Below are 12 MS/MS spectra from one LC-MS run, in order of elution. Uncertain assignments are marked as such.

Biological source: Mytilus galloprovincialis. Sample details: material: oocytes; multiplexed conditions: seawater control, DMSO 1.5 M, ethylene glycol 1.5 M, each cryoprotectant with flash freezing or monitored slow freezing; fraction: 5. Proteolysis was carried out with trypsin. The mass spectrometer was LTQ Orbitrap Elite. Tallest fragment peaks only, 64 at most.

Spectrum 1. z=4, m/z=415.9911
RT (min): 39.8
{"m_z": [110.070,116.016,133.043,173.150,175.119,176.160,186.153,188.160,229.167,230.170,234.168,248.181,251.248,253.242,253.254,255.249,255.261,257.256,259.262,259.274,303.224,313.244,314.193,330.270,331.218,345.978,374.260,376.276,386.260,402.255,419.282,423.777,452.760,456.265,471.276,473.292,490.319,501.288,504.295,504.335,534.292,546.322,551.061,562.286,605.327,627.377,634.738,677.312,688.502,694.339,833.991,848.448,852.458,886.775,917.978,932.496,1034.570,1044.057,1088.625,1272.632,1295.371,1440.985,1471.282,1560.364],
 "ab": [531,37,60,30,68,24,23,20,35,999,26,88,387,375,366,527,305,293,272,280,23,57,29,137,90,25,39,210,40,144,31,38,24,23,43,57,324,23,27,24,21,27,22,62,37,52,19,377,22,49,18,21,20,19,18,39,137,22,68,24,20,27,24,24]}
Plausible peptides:
1. [+229.1629]-TAC[+57.0215]DK[+229.1629]HNK[+229.1629]: almost certain
Source protein: coproporphyrinogen oxidase (MGAL_10B032093, A0A8B6FU44) | Protein positions: 233-240
Peak identities: H immonium = 110.07 | C(cam) immonium = 133.04 | cleaved tag = 230.17 | a1 = 303.22 | y3^2 = 314.19 | b1 = 331.22 | a2 = 374.26 | y1 = 376.28 | b2 = 402.26 | y2-NH3 = 473.29 | y2 = 490.32 | a3 = 534.29 | b3 = 562.29 | y3 = 627.38 | b4 = 677.31 | b5 = 1034.57

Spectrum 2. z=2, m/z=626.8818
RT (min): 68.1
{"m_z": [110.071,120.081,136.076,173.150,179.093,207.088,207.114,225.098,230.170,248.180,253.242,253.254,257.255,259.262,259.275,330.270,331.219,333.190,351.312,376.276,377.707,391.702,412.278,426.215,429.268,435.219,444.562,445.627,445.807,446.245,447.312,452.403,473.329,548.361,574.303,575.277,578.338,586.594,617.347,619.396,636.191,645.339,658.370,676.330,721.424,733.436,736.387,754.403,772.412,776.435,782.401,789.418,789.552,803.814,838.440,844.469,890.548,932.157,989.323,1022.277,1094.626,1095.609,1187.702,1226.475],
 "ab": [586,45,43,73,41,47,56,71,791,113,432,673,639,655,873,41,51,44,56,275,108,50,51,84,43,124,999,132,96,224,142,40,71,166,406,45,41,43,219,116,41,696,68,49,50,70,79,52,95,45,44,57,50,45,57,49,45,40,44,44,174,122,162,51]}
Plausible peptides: unknown
Part of the spectrum fits: [+229.1629]-TDQAHSFQNATAK[+229.1629] (3+), giving y1 = 376.28 | b2 = 446.25 | y2 = 447.31 | y3 = 548.36 | b3 = 574.30 | y4 = 619.40 | b4 = 645.34 | y5 = 733.44 | b5 = 782.40

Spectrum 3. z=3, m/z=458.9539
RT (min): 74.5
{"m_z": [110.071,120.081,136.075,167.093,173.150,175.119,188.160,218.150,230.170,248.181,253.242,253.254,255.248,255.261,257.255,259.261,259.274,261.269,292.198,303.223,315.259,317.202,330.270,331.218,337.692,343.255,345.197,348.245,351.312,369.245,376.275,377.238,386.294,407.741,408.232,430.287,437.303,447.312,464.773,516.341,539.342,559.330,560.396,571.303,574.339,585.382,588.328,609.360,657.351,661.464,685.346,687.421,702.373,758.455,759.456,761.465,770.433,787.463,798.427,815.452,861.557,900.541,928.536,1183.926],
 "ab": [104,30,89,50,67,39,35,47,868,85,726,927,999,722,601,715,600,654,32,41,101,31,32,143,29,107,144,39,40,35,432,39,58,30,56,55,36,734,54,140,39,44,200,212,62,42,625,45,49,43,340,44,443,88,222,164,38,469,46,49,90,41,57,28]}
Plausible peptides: unidentified

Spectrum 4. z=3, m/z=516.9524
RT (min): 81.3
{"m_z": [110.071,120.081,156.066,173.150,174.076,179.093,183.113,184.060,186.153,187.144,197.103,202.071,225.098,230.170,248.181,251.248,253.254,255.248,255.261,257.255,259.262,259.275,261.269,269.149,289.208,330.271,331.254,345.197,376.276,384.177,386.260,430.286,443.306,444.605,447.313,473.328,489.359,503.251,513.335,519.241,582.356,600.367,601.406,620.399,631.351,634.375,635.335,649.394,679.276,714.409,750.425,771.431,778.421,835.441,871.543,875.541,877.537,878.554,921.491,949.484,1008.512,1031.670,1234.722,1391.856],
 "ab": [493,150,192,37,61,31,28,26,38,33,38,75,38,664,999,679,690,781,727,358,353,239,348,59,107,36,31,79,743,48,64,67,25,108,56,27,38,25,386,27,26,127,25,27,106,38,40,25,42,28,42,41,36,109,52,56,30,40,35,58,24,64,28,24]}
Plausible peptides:
1. [+229.1629]-VTFHGDTADK[+229.1629]: less likely
Peak identities: H immonium = 110.07 | F immonium = 120.08 | cleaved tag = 230.17 | y1 = 376.28 | b2 = 430.29 | b4 = 714.41 | b5 = 771.43 | y5 = 778.42 | y6 = 835.44

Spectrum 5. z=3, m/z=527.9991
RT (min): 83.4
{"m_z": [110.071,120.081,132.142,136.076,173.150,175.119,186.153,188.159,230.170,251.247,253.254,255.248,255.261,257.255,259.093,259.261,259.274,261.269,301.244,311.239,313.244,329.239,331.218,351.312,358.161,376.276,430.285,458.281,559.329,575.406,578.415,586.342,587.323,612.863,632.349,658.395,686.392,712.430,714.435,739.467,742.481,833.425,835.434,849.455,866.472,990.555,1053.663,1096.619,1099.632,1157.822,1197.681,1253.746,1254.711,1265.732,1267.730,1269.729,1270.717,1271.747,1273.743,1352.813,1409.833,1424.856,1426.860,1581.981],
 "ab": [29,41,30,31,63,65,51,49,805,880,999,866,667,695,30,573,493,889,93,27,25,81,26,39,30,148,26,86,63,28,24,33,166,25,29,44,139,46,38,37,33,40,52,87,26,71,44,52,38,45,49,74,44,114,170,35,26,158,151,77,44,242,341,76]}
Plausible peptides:
1. [+229.1629]-VEEVYK[+229.1629]K[+229.1629]: highly likely
Source protein: Stathmin (MGAL_10B030911, A0A8B6CY79) | Protein positions: 124-130
Peak identities: Y immonium = 136.08 | cleaved tag = 230.17 | a1 = 301.24 | b1 = 329.24 | y1 = 376.28 | a2 = 430.29 | b2 = 458.28 | a3 = 559.33 | b3 = 587.32 | a4 = 658.40 | b4 = 686.39 | b5 = 849.46 | y6 = 1253.75 | prec = 1581.98

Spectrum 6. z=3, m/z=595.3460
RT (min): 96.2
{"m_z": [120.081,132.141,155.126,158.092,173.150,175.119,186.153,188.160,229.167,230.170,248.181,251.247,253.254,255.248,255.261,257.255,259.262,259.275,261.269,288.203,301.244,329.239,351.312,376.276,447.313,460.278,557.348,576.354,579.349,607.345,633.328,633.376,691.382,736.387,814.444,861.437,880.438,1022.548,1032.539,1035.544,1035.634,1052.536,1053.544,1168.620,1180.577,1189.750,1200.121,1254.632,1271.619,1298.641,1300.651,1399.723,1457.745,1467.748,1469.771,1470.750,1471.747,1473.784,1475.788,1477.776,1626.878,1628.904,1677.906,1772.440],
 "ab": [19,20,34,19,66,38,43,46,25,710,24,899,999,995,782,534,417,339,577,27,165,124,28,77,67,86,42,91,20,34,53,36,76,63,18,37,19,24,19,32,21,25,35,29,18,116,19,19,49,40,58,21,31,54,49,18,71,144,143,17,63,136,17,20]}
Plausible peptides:
1. [+229.1629]-VMFEK[+229.1629]DEAK[+229.1629]: highly likely
Peak identities: F immonium = 120.08 | cleaved tag = 230.17 | a1 = 301.24 | b1 = 329.24 | y1 = 376.28 | y2 = 447.31 | b2 = 460.28 | y3 = 576.35 | a3 = 579.35 | b3 = 607.35 | y4 = 691.38 | b4 = 736.39

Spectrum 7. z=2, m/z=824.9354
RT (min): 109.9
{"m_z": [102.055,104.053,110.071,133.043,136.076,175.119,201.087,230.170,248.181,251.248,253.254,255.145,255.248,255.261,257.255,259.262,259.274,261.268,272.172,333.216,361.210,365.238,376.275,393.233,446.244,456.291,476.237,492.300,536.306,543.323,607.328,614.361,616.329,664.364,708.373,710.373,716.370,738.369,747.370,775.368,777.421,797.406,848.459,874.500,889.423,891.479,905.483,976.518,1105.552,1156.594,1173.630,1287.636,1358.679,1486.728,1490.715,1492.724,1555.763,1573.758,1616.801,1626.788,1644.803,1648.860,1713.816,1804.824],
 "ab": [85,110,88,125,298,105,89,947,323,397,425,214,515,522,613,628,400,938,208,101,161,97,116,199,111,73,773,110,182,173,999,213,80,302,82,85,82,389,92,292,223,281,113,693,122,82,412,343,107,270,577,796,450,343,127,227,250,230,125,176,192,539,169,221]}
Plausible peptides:
1. [+229.1629]-MDPAMPLQC[+57.0215]K[+229.1629]: highly likely
Source protein: Golgi apparatus protein 1 (MGAL_10B091160, A0A8B6HJY5) | Protein positions: 335-344
Peak identities: M immonium = 104.05 | C(cam) immonium = 133.04 | cleaved tag = 230.17 | a1 = 333.22 | b1 = 361.21 | y1 = 376.28 | b2 = 476.24 | y2 = 536.31 | y3 = 664.36 | a5 = 747.37 | b5 = 775.37 | y5 = 874.50 | y8-NH3 = 1156.59 | y8 = 1173.63 | prec = 1648.86

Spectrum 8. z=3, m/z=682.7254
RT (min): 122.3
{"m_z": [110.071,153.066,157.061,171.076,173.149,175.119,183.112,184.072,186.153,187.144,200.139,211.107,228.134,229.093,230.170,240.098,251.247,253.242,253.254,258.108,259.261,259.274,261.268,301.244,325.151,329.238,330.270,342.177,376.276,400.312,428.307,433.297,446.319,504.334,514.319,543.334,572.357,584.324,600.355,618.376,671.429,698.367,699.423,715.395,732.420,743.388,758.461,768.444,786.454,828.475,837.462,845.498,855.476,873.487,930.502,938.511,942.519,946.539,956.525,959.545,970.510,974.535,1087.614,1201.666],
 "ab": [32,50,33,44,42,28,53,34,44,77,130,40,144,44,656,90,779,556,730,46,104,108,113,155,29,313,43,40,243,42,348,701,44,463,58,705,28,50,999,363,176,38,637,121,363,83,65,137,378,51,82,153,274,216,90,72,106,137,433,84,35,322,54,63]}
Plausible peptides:
1. [+229.1629]-GTESLTLVGNIGQNGK[+229.1629]: less likely
Peak identities: cleaved tag = 230.17 | y1 = 376.28 | y2 = 433.30 | y5-NH3 = 715.40 | y5 = 732.42 | y6-NH3 = 828.48 | y6 = 845.50 | y7-NH3 = 942.52 | y7 = 959.55 | b9 = 1087.61 | b10 = 1201.67

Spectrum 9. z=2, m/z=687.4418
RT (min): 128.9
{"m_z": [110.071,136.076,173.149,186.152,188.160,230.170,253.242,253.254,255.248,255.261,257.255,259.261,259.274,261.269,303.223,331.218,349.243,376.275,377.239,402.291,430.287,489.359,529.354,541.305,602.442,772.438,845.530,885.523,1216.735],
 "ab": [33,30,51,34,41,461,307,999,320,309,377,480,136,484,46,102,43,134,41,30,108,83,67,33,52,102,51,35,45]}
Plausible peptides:
1. [+229.1629]-TVVQDLLK[+229.1629]: highly likely
Source protein: acetyl-CoA carboxylase (MGAL_10B023808, A0A8B6GI21) | Protein positions: 953-960
Peak identities: cleaved tag = 230.17 | a1 = 303.22 | b1 = 331.22 | y1 = 376.28 | a2 = 402.29 | b2 = 430.29 | y2 = 489.36 | b3 = 529.35 | y3 = 602.44 | b5 = 772.44 | y5 = 845.53 | b6 = 885.52

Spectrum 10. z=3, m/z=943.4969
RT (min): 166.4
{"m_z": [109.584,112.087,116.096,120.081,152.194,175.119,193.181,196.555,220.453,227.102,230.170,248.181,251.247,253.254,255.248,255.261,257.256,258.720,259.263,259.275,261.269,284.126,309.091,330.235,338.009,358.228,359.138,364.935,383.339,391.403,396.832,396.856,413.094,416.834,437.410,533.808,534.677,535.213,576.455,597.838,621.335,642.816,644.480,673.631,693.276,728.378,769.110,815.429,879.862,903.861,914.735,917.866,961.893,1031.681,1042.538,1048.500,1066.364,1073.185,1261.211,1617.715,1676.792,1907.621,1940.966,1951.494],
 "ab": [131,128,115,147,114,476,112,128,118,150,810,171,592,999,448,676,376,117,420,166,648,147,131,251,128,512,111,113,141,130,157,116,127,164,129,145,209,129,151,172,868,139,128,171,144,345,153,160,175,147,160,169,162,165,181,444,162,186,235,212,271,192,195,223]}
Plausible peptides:
1. [+229.1629]-QSPEGLSNLLENLRPNTDFGLER: highly likely
Peak identities: R-NH3 immonium = 112.09 | F immonium = 120.08 | y1 = 175.12 | cleaved tag = 230.17 | int(PEG) = 284.13 | a1 = 330.24 | b1 = 358.23 | y5 = 621.34 | b5 = 728.38 | b8 = 1042.54 | y9 = 1048.50

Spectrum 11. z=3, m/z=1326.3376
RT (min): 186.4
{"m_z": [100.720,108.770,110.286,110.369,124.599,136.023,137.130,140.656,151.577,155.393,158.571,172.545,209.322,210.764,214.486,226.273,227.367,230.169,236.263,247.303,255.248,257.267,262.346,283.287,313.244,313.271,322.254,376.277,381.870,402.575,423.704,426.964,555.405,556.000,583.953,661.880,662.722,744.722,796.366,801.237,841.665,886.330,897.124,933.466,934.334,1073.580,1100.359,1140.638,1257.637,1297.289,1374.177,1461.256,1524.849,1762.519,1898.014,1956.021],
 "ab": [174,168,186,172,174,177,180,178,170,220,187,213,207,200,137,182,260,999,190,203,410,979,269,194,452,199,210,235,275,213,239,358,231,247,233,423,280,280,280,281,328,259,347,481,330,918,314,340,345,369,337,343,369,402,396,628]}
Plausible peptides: none found

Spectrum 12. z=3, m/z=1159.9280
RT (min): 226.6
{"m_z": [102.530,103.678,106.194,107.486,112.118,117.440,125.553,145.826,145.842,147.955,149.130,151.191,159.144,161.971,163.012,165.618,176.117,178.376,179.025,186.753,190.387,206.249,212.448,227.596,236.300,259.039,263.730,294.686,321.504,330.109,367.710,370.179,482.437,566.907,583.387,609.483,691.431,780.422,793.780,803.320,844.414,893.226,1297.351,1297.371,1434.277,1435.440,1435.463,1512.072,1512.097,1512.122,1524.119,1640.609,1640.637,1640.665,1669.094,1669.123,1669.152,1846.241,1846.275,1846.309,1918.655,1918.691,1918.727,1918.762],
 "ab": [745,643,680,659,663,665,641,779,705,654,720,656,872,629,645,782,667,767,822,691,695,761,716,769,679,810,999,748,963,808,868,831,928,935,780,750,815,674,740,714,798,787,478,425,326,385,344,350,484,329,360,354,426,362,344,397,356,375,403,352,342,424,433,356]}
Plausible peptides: no reliable match